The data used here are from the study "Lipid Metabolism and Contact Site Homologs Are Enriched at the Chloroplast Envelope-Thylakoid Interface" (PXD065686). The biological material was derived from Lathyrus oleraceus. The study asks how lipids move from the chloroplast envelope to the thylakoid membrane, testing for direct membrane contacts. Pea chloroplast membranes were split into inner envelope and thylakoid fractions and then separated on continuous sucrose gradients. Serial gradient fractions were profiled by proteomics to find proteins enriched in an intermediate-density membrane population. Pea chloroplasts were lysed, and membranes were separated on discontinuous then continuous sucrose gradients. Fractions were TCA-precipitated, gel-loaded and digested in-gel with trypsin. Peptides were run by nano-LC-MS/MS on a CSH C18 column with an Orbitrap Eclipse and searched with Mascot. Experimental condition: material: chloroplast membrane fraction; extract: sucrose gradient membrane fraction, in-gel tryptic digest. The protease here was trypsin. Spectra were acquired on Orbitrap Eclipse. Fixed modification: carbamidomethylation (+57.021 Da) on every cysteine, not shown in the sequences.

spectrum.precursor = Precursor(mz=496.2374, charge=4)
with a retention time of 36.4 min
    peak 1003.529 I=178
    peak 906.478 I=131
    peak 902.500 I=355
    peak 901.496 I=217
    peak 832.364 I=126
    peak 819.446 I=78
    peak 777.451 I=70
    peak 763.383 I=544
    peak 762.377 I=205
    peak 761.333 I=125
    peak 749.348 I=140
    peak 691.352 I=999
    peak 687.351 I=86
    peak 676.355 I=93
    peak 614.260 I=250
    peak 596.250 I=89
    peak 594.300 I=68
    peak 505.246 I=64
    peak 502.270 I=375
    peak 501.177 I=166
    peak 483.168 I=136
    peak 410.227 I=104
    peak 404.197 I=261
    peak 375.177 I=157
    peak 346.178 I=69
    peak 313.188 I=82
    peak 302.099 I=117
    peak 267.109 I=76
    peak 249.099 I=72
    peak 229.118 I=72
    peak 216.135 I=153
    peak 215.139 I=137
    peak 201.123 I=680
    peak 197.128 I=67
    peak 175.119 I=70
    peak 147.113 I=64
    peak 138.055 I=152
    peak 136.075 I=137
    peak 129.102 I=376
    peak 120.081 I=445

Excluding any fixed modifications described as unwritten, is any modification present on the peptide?
Reportable modification: yes; oxidation on M4 and oxidation on M8.

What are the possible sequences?
EHSM(ox)IFAM(ox)PSKPGQFSR
P(correct): 0.99

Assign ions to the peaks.
120.081 imm F, 175.119 y1, 216.135 int. SK, 249.099 b2-H2O, 267.109 b2, 313.188 int. PSK, 346.178 y6²⁺, 410.227 y7²⁺, 483.168 b4-H2O, 501.177 b4, 502.270 y9²⁺, 594.300 y5, 596.250 b5-H2O, 614.260 b5, 691.352 y6, 761.333 b6, 819.446 y7, 832.364 b7, 906.478 y8, 1003.529 y9

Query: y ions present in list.
y1, y5, y6, y7, y8 and y9.

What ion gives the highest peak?
The identity of the m/z 691.352 peak is y6: the last 6 residues (PGQFSR), charge 1+.

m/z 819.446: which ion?
It is y7 at m/z 819.446: the last 7 residues (KPGQFSR), charge 1+.

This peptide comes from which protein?
Phytoene dehydrogenase (KIW84_052927, A0A9D4WQ12, Pisum sativum), residues 191 to 207; it is shared, with other genes numbering 1.